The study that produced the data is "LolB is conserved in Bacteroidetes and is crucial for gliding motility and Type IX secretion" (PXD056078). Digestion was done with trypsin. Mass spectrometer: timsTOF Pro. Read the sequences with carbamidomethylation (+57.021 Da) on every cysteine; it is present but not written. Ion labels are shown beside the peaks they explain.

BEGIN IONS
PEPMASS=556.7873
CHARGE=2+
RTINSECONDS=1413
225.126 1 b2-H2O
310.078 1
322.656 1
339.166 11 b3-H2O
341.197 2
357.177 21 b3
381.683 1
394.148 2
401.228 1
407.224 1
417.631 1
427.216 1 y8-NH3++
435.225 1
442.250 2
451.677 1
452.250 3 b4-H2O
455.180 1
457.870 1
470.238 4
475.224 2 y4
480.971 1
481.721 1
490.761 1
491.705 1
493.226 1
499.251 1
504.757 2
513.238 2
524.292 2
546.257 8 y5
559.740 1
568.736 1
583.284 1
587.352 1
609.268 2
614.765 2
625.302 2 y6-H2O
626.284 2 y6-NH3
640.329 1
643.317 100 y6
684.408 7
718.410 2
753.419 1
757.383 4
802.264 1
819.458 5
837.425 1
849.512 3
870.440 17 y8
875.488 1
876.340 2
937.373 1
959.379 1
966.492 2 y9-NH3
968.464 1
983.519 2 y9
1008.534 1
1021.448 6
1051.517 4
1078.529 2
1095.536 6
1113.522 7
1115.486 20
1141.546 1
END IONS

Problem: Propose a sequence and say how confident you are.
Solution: ELNIPANADR
Conf.: firm

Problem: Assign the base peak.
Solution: At m/z 643.317 the ion is y6, which denotes the last 6 residues (PANADR), charge 1+.

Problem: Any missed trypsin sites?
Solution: No site was missed.

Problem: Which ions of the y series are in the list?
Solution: y4, y5, y6, y8 and y9.

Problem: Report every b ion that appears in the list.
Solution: b3.